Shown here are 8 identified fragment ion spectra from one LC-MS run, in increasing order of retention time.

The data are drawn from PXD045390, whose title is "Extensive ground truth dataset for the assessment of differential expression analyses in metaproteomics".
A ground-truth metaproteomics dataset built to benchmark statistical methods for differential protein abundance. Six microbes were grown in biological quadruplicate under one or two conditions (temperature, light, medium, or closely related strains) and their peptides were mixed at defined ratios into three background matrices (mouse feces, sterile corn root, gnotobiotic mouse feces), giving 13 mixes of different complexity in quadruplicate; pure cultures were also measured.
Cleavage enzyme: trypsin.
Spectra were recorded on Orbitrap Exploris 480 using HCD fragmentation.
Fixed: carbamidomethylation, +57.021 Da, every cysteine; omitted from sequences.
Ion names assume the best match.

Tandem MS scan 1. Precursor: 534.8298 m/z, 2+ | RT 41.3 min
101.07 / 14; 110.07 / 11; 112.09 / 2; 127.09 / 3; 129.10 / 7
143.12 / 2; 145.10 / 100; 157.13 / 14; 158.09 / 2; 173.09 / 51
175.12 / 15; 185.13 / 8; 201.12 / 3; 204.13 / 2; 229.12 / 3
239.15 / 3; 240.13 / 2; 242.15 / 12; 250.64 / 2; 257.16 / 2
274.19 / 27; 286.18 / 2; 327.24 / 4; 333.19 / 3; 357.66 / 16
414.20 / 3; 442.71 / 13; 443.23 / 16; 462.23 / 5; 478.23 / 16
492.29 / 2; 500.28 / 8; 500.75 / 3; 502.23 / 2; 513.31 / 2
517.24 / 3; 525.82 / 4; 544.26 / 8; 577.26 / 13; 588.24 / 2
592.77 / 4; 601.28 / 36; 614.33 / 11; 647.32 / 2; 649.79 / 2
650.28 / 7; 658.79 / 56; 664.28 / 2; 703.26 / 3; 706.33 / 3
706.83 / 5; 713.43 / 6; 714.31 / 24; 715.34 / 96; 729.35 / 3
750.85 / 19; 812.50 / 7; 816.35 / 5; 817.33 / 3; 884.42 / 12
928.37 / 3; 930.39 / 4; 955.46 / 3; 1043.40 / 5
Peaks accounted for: 101.07 a_1 | 112.09 imm. R-NH3 | 158.09 y_1-NH3 | 175.12 y_1 | 239.15 b_2-H2O | 240.13 b_2-NH3 | 257.16 b_2 | 513.31 y_4 | 525.82 prec-H2O 2+ | 713.43 y_6 | 812.50 y_7
Potential peptides:
1) QKVTVLQPR (confidence 90%)
Mods: none
Cleavages seen: 4 of 8
Probably co-isolated: TALDNSDRDNPEVR (3+), giving 173.09 b_2 | 274.19 y_2 | 286.18 b_3 | 500.28 y_4 | 614.33 y_5 | 729.35 y_6

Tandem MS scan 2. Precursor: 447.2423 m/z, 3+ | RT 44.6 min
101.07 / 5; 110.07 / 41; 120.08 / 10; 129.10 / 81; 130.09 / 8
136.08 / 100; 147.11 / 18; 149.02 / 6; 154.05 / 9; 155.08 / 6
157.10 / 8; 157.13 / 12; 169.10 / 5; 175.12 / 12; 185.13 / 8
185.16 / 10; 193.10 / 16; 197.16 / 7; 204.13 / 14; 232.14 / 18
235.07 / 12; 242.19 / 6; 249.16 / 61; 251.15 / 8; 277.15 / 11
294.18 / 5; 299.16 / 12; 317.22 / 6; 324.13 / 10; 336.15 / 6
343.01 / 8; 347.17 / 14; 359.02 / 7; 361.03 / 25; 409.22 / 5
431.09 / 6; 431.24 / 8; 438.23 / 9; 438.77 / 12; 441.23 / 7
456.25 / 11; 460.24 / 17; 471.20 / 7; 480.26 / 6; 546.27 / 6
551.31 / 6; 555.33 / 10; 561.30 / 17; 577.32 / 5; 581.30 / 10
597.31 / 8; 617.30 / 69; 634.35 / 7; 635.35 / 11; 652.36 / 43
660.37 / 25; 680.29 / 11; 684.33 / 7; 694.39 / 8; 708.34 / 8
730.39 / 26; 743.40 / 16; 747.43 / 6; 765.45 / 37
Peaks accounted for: 110.07 imm. H | 175.12 y_1 | 232.14 y_2 | 299.16 y_5 2+ | 347.17 y_3 | 441.23 prec-H2O 3+ | 456.25 b_4 | 460.24 y_4 | 546.27 b_10-NH3 2+ | 555.33 b_5 | 597.31 y_5 | 684.33 y_6 | 743.40 b_7
Potential peptides:
1) RLDAVTSHIDGR (confidence 99%)
Mods: none
Cleavages seen: 8 of 11

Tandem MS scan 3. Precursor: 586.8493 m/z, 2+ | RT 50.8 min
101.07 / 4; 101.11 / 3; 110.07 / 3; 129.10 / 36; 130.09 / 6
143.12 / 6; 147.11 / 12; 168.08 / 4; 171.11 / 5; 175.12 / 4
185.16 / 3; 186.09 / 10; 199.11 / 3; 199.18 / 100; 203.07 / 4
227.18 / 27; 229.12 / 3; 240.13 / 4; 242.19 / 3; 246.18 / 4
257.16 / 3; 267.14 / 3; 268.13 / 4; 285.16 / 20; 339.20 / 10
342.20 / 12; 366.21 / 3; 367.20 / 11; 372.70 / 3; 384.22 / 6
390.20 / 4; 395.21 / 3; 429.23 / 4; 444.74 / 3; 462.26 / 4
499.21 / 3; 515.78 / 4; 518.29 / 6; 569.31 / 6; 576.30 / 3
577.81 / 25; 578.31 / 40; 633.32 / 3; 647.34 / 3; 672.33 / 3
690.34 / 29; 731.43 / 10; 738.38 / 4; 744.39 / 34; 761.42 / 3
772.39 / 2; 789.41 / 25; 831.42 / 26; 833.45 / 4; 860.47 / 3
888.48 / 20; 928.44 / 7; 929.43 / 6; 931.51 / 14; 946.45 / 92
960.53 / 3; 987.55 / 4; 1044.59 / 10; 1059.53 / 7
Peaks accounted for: 101.11 a_1 | 129.10 y_1-H2O | 130.09 y_1-NH3 | 147.11 y_1 | 242.19 b_2 | 246.18 y_2 | 366.21 y_7 2+ | 731.43 y_7 | 860.47 y_8 | 931.51 y_9 | 1044.59 y_10
Potential peptides:
1) KLAEPSLTSVK (confidence 90%)
Mods: none
Cleavages seen: 6 of 10
Probably co-isolated: LIDSPANSEVK (2+), giving 227.18 b_2 | 342.20 b_3 | 429.23 b_4 | 462.26 y_4 | 576.30 y_5 | 647.34 y_6 | 744.39 y_7 | 831.42 y_8 | 946.45 y_9 | 1059.53 y_10

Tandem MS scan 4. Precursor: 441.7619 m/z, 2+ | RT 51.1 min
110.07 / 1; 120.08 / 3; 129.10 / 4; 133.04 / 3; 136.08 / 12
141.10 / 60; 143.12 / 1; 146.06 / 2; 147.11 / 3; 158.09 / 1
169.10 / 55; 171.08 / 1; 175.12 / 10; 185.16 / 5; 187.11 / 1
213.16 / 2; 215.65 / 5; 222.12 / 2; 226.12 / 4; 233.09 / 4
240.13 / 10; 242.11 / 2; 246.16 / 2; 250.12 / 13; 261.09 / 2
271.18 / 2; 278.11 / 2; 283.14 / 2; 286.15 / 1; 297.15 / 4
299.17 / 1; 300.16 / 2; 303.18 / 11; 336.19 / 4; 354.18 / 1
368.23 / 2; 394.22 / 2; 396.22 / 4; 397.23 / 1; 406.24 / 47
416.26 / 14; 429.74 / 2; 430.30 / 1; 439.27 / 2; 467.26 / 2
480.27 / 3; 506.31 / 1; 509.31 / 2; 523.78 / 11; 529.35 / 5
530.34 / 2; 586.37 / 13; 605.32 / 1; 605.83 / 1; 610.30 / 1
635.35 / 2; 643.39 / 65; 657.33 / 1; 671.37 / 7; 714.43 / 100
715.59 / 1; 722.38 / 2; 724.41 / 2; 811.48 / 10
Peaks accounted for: 141.10 a_2 | 158.09 y_1-NH3 | 169.10 b_2 | 175.12 y_1 | 222.12 b_3-H2O | 226.12 int(PAG) | 240.13 b_3 | 246.16 y_2 | 283.14 int(PAGG) | 286.15 y_3-NH3 | 297.15 b_4 | 299.17 int(AGGL) | 303.18 y_3 | 354.18 b_5 | 396.22 int(PAGGL) | 406.24 y_9 2+ | 416.26 y_4 | 439.27 a_6 | 467.26 b_6 | 509.31 int(PAGGLI) | 529.35 y_5 | 586.37 y_6 | 643.39 y_7 | 714.43 y_8 | 811.48 y_9
Potential peptides:
1) APAGGLIGAR (confidence 99%)
Mods: none
Cleavages seen: 9 of 9

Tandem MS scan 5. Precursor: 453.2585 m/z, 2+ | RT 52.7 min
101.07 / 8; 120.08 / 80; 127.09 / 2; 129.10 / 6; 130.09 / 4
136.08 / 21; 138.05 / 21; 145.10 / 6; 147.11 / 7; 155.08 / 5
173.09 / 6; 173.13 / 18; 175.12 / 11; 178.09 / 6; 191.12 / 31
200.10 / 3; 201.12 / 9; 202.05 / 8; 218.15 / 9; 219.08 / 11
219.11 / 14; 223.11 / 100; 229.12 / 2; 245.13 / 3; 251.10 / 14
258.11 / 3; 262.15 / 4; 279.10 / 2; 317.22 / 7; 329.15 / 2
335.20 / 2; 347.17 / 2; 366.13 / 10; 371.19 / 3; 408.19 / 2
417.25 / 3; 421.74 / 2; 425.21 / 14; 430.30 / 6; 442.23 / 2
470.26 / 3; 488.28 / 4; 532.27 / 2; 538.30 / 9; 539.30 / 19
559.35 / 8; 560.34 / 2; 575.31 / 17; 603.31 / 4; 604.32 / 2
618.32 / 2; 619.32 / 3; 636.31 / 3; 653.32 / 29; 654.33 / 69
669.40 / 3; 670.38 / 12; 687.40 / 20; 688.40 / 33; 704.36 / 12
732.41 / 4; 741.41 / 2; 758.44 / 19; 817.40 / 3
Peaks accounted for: 101.07 imm. Q | 120.08 imm. F | 129.10 y_1-H2O | 130.09 y_1-NH3 | 147.11 y_1 | 191.12 a_2 | 201.12 y_2-NH3 | 218.15 y_2 | 219.11 b_2 | 317.22 y_3 | 329.15 int(AQE) | 335.20 y_6-H2O 2+ | 347.17 b_3 | 371.19 int(QEI) | 430.30 y_4 | 442.23 int(AQEI) | 470.26 int(QEIV) | 559.35 y_5 | 669.40 y_6-H2O | 670.38 y_6-NH3 | 687.40 y_6 | 741.41 y_7-NH3 | 758.44 y_7
Potential peptides:
1) FAQEIVAK (confidence 99%)
Mods: none
Cleavages seen: 7 of 7
Probably co-isolated: AM[+15.9949]LSALER (2+), giving 175.12 y_1 | 219.08 b_2 | 417.25 y_3 | 488.28 y_4 | 575.31 y_5 | 603.31 b_6 | 688.40 y_6

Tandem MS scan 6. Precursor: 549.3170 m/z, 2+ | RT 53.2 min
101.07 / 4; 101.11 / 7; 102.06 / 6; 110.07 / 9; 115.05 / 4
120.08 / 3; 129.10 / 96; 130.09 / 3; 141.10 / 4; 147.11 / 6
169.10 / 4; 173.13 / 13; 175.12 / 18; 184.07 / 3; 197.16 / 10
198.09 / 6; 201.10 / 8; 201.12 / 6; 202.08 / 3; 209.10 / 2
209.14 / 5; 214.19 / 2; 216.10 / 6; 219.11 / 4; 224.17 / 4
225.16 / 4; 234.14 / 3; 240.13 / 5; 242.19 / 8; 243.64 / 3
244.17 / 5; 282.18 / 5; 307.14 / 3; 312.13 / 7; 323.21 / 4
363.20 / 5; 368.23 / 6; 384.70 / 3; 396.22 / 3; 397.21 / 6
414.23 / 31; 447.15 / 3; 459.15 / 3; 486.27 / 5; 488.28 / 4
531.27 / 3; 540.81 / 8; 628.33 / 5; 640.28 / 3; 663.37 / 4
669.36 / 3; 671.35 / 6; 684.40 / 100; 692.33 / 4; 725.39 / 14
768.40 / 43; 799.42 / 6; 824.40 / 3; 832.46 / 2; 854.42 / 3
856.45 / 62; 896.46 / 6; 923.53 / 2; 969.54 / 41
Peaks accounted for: 101.11 a_1 | 102.06 imm. E | 175.12 y_1 | 214.19 a_2 | 224.17 b_2-H2O | 225.16 b_2-NH3 | 242.19 b_2 | 282.18 b_3-NH3 | 396.22 b_4-H2O | 397.21 b_4-NH3 | 414.23 b_4 | 488.28 y_4 | 684.40 y_6 | 856.45 y_8 | 969.54 y_9
Potential peptides:
1) KLGDPVALER (confidence 99%)
Mods: none
Cleavages seen: 5 of 9

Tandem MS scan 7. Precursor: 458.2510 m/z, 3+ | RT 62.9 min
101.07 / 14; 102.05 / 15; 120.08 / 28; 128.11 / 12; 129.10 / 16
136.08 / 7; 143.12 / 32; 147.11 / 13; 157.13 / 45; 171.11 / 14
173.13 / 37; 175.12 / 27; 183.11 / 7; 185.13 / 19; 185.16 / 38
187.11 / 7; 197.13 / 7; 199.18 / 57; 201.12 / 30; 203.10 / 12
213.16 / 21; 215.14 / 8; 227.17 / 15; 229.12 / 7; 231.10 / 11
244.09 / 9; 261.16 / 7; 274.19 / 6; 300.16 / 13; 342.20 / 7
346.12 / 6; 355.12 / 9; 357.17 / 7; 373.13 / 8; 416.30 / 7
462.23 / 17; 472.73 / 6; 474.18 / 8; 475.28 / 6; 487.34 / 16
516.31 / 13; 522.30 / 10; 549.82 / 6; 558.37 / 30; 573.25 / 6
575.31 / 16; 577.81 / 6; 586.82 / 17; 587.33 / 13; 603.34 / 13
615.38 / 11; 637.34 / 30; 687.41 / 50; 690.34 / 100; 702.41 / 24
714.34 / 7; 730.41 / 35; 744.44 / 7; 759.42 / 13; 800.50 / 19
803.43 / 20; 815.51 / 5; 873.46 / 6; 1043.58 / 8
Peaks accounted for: 101.07 imm. Q | 102.05 imm. E | 129.10 y_1-H2O | 147.11 y_1 | 173.13 a_2 | 183.11 b_2-H2O | 201.12 b_2 | 346.12 int(TED) | 357.17 int(DQI) | 416.30 y_3 | 474.18 int(TEDQ) | 487.34 y_4 | 522.30 y_9 2+ | 558.37 y_5 | 573.25 b_5 | 577.81 y_10-H2O 2+ | 586.82 y_10 2+ | 637.34 y_11 2+ | 687.41 y_6 | 800.50 y_7 | 1043.58 y_9
Potential peptides:
1) VTEDQIEAAIRK (confidence 99%)
Mods: none
Cleavages seen: 9 of 11

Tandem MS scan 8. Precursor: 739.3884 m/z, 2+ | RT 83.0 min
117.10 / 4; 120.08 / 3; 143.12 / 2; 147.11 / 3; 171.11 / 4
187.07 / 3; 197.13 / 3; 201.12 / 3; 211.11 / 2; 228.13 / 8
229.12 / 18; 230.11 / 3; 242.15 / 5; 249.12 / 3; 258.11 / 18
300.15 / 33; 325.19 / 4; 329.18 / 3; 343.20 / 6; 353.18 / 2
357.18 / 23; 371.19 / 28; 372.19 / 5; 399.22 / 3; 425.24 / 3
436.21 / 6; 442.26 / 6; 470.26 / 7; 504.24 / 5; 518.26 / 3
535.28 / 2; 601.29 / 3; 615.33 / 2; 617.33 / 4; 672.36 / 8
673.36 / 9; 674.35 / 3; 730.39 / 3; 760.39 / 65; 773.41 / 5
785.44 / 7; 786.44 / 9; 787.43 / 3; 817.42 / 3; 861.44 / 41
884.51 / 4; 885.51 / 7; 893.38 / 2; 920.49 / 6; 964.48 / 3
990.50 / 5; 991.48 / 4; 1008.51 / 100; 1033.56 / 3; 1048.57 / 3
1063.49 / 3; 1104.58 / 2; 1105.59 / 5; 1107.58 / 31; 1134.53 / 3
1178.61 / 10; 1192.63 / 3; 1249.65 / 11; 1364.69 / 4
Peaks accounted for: 120.08 imm. F | 143.12 int(AV-CO) | 171.11 int(AV) | 187.07 int(DA) | 201.12 a_2 | 211.11 b_2-H2O | 228.13 int(QV) | 229.12 b_2 | 242.15 int(AAV) | 249.12 int(FT) | 258.11 int(DAA) | 300.15 b_3 | 325.19 int(PQV) | 343.20 a_4 | 353.18 b_4-H2O | 357.18 int(DAAV) | 371.19 b_4 | 372.19 y_7-NH3 2+ | 436.21 y_4 | 442.26 a_5 | 470.26 b_5 | 535.28 y_5 | 617.33 b_6 | 760.39 y_7 | 861.44 y_8 | 990.50 y_9-H2O | 991.48 y_9-NH3 | 1008.51 y_9 | 1107.58 y_10 | 1178.61 y_11 | 1249.65 y_12 | 1364.69 y_13
Potential peptides:
1) IDAAVFTPQVSSSR (confidence 99%)
Mods: none
Cleavages seen: 9 of 13
Taxon: Rhizobium johnstonii